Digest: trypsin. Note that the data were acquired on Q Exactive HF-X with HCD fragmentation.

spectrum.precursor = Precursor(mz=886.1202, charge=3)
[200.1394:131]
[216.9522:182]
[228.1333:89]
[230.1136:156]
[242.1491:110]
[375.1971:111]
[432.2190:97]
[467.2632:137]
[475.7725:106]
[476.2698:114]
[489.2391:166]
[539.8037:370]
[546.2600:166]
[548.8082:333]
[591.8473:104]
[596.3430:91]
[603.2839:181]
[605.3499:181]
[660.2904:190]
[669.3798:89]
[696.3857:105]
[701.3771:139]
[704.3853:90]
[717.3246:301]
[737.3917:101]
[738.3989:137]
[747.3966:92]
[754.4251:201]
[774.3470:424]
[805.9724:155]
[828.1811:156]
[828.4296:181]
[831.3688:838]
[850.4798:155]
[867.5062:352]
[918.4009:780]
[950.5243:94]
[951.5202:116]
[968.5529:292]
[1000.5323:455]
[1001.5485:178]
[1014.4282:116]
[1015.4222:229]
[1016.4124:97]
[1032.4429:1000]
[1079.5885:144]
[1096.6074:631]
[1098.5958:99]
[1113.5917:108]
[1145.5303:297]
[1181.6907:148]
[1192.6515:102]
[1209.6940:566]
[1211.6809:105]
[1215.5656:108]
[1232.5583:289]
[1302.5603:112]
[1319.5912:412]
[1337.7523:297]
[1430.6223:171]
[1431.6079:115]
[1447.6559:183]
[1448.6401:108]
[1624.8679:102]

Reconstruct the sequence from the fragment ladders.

Precursor at m/z 886.1202 and 3+, hence neutral mass 2655.339 Da.

y series | from C-terminus | start H2O + H+ (19.018):
y? 375.1971: +356.1793 = residues left unassigned
y? 432.2190: +57.0219 = G
y? 489.2391: +57.0201 = G
y? 546.2600: +57.0209 = G
y? 603.2839: +57.0239 = G
y? 717.3246: +114.0407 = a gap consistent with N, or G + G
y? 774.3470: +57.0224 = G
y? 831.3688: +57.0218 = G
y? 918.4009: +87.0321 = S
y? 1032.4429: +114.0420 = N
y? 1145.5303: +113.0874 = L/I
y? 1232.5583: +87.0280 = S
y? 1319.5912: +87.0329 = S
y? 1447.6559: +128.0647 = Q
From the final y ion to the full peptide (MH+): 1208.69 = residues left unassigned

With a proton (1.007) as the starting point, the b ladder from the N-terminus reads:
b2 228.1333: +227.1260 = perhaps A + R, or L/I + N, or Q + V (order unknown)
b? 754.4251: +526.2918 = residues left unassigned
b? 867.5062: +113.0811 = L/I
b? 968.5529: +101.0467 = T
b? 1096.6074: +128.0545 = Q
b? 1209.6940: +113.0866 = L/I
b? 1337.7523: +128.0583 = Q

What the steps support is {227.1260}{526.2918}LTQLQSSLNSGG{114.0407}GGGG{356.1793}; they leave the rest open. Leu and Ile weigh the same, so both are written L.

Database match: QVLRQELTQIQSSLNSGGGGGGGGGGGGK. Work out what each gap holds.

Gap 227.1260 -> QV (227.127)
Gap 526.2918 -> LRQE (526.286)
Gap 114.0407 -> GG (114.043)
Gap 356.1793 -> GGGGK (356.181)
Calculated mass 2655.332 Da; observed 2655.339 Da.

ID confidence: 99%
Peak labels: 375.1971 y5, 432.2190 y6 +G, 489.2391 y7 +G, 546.2600 y8 +G, 603.2839 y9 +G, 717.3246 y11 +GG, 774.3470 y12 +G, 831.3688 y13 +G, 918.4009 y14 +S, 1032.4429 y15 +N, 1145.5303 y16 +L, 1232.5583 y17 +S, 1319.5912 y18 +S, 1447.6559 y19 +Q, 228.1333 b2 +QV, 754.4251 b6, 867.5062 b7 +L, 968.5529 b8 +T, 1096.6074 b9 +Q, 548.8082 b9²⁺, 1209.6940 b10 +I, 605.3499 b10²⁺, 1337.7523 b11 +Q, 669.3798 b11²⁺, 1014.4282 y15-H2O, 1015.4222 y15-NH3, 1302.5603 y18-NH3, 1430.6223 y19-NH3, 737.3917 b6-NH3, 850.4798 b7-NH3, 951.5202 b8-NH3, 475.7725 b8-H2O²⁺, 476.2698 b8-NH3²⁺, 1079.5885 b9-NH3, 539.8037 b9-H2O²⁺, 596.3430 b10-H2O²⁺, 704.3853 b12-NH3²⁺, 200.1394 a2, 1181.6907 a10, 230.1136 internal-TQ, 242.1491 internal-QI